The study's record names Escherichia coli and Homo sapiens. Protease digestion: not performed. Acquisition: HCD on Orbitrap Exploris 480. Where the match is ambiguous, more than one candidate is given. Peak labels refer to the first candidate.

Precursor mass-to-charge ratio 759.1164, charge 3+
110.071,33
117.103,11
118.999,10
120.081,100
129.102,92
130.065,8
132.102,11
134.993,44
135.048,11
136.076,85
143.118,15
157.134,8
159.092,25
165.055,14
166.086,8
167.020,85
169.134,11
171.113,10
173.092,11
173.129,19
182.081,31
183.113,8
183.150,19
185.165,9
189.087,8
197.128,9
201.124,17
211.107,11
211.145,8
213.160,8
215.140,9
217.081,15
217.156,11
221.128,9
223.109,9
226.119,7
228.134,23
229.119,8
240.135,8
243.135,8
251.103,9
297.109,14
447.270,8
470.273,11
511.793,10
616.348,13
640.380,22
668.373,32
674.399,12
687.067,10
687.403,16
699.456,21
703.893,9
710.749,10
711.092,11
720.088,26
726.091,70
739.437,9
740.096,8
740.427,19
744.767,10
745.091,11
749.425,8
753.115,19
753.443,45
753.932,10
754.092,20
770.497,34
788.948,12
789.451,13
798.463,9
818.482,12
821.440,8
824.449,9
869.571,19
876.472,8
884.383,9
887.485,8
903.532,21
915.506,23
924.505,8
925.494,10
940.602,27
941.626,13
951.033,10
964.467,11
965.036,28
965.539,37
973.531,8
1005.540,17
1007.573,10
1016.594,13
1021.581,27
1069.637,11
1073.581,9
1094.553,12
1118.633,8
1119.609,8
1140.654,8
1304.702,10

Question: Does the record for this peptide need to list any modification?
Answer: Yes, modified as follows: acetylation on the N-terminus.

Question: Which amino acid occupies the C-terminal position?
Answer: Valine (V).

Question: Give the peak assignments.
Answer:
217.156: y2
228.134: internal-VAG
447.270: b8²⁺
470.273: b4
511.793: b9²⁺
640.380: b6
668.373: b12²⁺
699.456: y7
703.893: b13²⁺
753.115: prec-H2O³⁺
753.443: prec-NH3³⁺
770.497: y8
788.948: b15²⁺
789.451: b15²⁺+i
818.482: y16²⁺
869.571: y9
903.532: y18²⁺
915.506: b18-NH3²⁺
940.602: y10
965.036: b19-NH3²⁺
965.539: b19-NH3²⁺+i
1005.540: b9-NH3
1016.594: y20-NH3²⁺
1021.581: b20-NH3²⁺
1069.637: y11
1118.633: b10-NH3

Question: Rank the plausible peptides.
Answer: [+42.0106]-ALSRGLPRELAEAVAGGRVLVV
How sure: 99%

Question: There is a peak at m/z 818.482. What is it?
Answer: The signal at m/z 818.482 is annotated y16²⁺: the last 16 residues (PRELAEAVAGGRVLVV), charge 2+.